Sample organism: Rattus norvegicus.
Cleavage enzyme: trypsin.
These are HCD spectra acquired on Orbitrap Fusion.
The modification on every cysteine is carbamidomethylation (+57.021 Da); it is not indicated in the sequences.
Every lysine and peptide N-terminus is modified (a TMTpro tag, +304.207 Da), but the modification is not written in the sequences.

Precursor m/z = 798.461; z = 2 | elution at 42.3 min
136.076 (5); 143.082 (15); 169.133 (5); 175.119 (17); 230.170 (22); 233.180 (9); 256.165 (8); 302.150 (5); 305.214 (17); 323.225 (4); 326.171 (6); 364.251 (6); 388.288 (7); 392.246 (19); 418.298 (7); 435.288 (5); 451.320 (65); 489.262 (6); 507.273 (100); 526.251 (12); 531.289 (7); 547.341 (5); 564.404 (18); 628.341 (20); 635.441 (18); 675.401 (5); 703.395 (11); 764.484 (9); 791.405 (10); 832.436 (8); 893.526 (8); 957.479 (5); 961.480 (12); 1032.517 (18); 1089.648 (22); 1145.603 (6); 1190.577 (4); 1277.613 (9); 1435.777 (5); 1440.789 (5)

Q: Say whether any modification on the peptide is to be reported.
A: Nope.

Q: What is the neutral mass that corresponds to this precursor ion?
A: The m/z less the proton mass (1.00728), all multiplied by 2, is 1594.907 Da.

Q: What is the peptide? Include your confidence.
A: SDPVEEAIK
Confidence in the match: 0.99

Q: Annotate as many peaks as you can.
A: 451.32 -> y1; 564.40 -> y2; 635.44 -> y3; 764.48 -> y4; 893.53 -> y5; 1089.65 -> y7; 392.25 -> b1; 507.27 -> b2; 703.40 -> b4; 832.44 -> b5; 961.48 -> b6; 1032.52 -> b7; 1145.60 -> b8; 489.26 -> b2-H2O; 364.25 -> a1; 675.40 -> a4; 326.17 -> int PVE; 526.25 -> int PVEEA; 305.21 -> cleaved tag

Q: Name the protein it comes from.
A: Peroxisomal bifunctional enzyme (Ehhadh, P07896), residues 174 to 182.

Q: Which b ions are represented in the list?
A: b1, b2, b4, b5, b6, b7 and b8.

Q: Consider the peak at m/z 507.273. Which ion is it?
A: Ion b2 is the peak at m/z 507.273: the first 2 residues (SD), charge 1+.